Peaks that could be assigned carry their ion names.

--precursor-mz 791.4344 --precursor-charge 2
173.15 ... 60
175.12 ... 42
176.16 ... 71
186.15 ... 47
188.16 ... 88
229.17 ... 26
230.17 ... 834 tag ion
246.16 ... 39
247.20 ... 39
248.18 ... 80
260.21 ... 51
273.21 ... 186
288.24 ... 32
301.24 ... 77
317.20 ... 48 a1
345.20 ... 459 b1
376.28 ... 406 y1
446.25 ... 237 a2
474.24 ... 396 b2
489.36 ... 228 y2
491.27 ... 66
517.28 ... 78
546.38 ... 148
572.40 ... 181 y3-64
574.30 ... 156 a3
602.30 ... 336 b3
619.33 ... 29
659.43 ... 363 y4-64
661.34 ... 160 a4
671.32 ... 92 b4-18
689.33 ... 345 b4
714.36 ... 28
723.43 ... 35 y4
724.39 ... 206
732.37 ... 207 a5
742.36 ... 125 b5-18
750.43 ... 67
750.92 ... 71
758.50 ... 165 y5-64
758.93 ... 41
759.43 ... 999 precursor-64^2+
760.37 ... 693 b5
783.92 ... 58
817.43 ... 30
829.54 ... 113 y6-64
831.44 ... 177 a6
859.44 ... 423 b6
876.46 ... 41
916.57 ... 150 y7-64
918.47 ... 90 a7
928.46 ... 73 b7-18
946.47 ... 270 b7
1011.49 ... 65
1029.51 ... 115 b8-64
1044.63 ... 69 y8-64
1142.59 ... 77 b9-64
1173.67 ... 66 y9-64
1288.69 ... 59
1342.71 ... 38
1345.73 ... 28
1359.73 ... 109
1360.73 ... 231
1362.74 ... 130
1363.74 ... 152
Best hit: (tmt)-DEQSAVSM(ox)LK(tmt) (confident, 99%)
Monoisotopic mass: 1580.8486 Da
Precursor mass error: +3.6 ppm
Share of listed intensity explained: 76%
Bonds covered: 9 of 9
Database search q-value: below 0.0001
Source protein: Spectrin beta chain, non-erythrocytic 1 (Sptbn1, Q62261)
Position in protein: 1623-1632
Organism: Mus musculus
Observed mass: 1580.854 Da
Order not fixed by the main ion series: none

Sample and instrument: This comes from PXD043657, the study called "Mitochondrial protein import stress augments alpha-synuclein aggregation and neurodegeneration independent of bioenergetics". The sample was prepared from Mus musculus. The sample: material: spinal cord, Triton X-100 insoluble fraction; extract: 0.5% Triton X-100 insoluble fraction. Digest: trypsin. Instrument = Orbitrap Fusion Lumos.